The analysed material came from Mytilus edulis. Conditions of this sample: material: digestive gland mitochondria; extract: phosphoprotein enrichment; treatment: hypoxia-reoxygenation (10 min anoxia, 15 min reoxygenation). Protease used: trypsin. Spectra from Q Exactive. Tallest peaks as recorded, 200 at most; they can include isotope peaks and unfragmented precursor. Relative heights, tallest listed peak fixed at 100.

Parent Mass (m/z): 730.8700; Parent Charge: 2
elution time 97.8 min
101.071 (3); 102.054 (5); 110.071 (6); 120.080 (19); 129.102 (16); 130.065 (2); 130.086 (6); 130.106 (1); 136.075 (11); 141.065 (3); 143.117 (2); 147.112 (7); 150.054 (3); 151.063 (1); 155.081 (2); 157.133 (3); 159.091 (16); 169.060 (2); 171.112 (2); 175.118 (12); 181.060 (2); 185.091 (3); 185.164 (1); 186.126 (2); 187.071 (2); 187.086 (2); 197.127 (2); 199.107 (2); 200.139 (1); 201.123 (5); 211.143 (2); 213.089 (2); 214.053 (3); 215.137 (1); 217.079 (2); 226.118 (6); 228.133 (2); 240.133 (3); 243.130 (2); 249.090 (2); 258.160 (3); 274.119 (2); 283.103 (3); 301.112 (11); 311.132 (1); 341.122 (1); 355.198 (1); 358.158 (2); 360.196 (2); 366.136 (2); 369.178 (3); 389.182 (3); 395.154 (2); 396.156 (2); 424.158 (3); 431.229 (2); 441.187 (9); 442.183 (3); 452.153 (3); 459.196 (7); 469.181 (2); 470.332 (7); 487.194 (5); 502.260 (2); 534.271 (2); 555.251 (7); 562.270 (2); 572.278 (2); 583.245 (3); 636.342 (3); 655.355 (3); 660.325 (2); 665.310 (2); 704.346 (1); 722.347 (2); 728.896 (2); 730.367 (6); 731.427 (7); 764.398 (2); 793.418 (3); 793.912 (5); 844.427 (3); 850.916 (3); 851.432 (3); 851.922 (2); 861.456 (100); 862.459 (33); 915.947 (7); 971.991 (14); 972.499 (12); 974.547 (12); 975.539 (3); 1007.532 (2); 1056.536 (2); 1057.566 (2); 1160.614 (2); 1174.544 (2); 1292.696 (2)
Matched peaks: immonium Q = 101.071; a1 = 102.054; immonium Y = 136.075; immonium W = 159.091; b2-18 = 169.060; y1 = 175.118; b2 = 187.071; internal LP = 211.143; internal PQ = 226.118; b3-18 = 283.103; b3 = 301.112; y3 = 360.196; internal PQY = 389.182; y7^2+ = 431.229; a4 = 459.196; b4-18 = 469.181; b4 = 487.194; internal LPQY = 502.260; b5-17 = 583.245; y5 = 636.342; parent-17^2+ = 722.347; y6 = 764.398; y7-17 = 844.427; y7 = 861.456; y7 isotope = 862.459; y8 = 974.547; y9 = 1160.614
Putative peptide: EGNWLPQYIANR
ID confidence: high
Chemical formula: C66H97N19O19
Monoisotopic mass: 1459.7208 Da
Precursor mass error: +3.2 ppm
Bond coverage: 8 of 11
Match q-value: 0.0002
Protein match: Glycogen debranching enzyme (MEDL_17032, A0A8S3R488)
Position in protein: 895-906
Protein's organism: Mytilus edulis